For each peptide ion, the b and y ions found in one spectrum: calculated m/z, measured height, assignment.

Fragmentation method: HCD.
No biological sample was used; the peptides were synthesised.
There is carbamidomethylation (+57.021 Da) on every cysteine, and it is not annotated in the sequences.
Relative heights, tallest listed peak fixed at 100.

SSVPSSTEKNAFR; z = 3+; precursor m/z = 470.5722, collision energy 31
175.071 11 b2
175.119 5 y1
322.187 2 y2
393.224 2 y3
433.230 2 y7²⁺
476.746 10 y8²⁺
507.267 8 y4
520.262 21 y9²⁺
568.788 100 y10²⁺
618.323 10 y11²⁺
635.362 7 y5
764.405 6 y6
865.453 5 y7
952.485 9 y8
1039.517 11 y9
1136.569 2 y10

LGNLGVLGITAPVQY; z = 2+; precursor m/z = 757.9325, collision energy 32
171.113 3 b2
182.081 24 y1
285.156 27 b3
310.140 67 y2
398.240 10 b4
409.208 5 y3
455.261 9 b5
506.261 100 y4
554.330 22 b6
577.298 20 y5
667.414 14 b7
678.346 5 y6
724.435 18 b8
837.519 14 b9
848.451 2 y8
938.567 5 b10
961.535 3 y9
1009.604 16 b11
1106.657 2 b12
1205.725 4 b13

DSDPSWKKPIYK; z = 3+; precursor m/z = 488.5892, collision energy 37
147.113 60 y1
203.066 39 b2
260.660 8 y4²⁺
310.176 85 y2
318.093 3 b3
388.755 3 y6²⁺
423.260 8 y3
481.795 20 y7²⁺
520.313 100 y4
525.311 34 y8²⁺
573.837 91 y9²⁺
648.408 38 y5
674.867 4 y11²⁺
776.503 28 y6
962.582 15 y7
1049.614 15 y8

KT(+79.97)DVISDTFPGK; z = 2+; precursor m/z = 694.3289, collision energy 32
147.113 9 y1
204.134 12 y2
301.187 100 y3
310.116 7 b2
425.143 4 b3
448.255 12 y4
524.212 2 b4
549.303 12 y5
637.296 4 b5
664.330 4 y6
724.328 3 b6
751.362 20 y7
839.355 4 b7
864.446 17 y8
940.402 3 b8
963.515 7 y9
1078.542 17 y10
1087.471 7 b9
1259.556 2 y11

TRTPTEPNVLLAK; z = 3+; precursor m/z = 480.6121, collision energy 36
147.113 42 y1
180.106 2 b3²⁺
218.150 57 y2
258.156 38 b2
279.156 2 b5²⁺
331.234 38 y3
343.677 2 b6²⁺
359.204 95 b3
377.745 39 y7²⁺
444.318 58 y4
543.386 31 y5
557.304 66 b5
657.429 44 y6
686.347 100 b6
754.482 61 y7
897.442 17 b8
996.511 2 b9

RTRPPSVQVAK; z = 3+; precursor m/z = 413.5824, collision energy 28
147.113 31 y1
207.632 3 b3²⁺
218.150 15 y2
317.218 2 y3
348.201 3 b6²⁺
397.735 19 b7²⁺
414.257 60 b3
445.277 1 y4
461.764 99 b8²⁺
511.299 86 b9²⁺
541.819 2 y10²⁺
544.345 2 y5
546.817 100 b10²⁺
631.377 2 y6
728.430 1 y7
825.483 1 y8
922.522 1 b8

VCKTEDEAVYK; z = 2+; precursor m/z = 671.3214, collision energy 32
147.113 34 y1
260.106 61 b2
310.176 77 y2
388.201 9 b3
409.245 18 y3
467.203 11 b8²⁺
480.282 14 y4
489.249 14 b4
541.772 55 y9²⁺
609.324 18 y5
621.787 80 y10²⁺
724.351 18 y6
853.394 30 y7
933.398 21 b8
954.441 100 y8
1032.467 20 b9
1082.536 79 y9

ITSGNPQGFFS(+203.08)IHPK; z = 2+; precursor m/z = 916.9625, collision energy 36
215.139 39 b2
244.166 100 y2
381.224 80 y3
473.235 18 b5
494.309 11 y4
1135.578 12 y8

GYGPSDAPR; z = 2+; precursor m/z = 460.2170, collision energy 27
175.119 2 y1
221.092 26 b2
272.172 6 y2
273.138 2 y5²⁺
278.114 12 b3
321.664 72 y6²⁺
343.209 18 y3
350.175 65 y7²⁺
431.706 5 y8²⁺
458.236 13 y4
545.268 37 y5
642.321 31 y6
699.342 100 y7

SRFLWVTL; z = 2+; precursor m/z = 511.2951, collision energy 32
132.102 40 y1
233.150 84 y2
244.140 4 b2
345.690 6 b5²⁺
391.209 3 b3
395.224 2 b6²⁺
445.748 8 b7²⁺
504.293 34 b4
690.372 100 b5
789.441 86 b6
890.488 19 b7